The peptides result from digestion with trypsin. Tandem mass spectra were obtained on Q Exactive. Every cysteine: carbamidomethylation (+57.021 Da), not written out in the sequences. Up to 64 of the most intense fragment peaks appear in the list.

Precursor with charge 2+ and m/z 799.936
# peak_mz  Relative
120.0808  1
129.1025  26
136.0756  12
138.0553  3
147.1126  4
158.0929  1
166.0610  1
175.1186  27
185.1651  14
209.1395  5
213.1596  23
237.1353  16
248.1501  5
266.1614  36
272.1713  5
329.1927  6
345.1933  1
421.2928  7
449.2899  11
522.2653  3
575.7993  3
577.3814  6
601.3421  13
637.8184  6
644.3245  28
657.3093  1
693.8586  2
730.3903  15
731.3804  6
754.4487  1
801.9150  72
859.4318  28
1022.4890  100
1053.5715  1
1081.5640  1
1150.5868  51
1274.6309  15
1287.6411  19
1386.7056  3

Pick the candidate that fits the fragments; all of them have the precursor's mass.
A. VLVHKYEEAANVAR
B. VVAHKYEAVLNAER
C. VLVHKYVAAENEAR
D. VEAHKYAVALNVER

VLVHKYEEAANVAR, labeled A.

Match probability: 0.99
Fragment annotation: imm(Y) = 136.0756, y1-NH3 = 158.0929, y1 = 175.1186, a2 = 185.1651, internal VH-CO = 209.1395, b2 = 213.1596, internal VH = 237.1353, internal HK = 266.1614, a4 = 421.2928, b4 = 449.2899, y10 2+ = 575.7993, b5 = 577.3814, y6 = 601.3421, y11 2+ = 644.3245, y12 2+ = 693.8586, y7 = 730.3903, y8 = 859.4318, y9 = 1022.4890, y10 = 1150.5868, y11 = 1287.6411, y12 = 1386.7056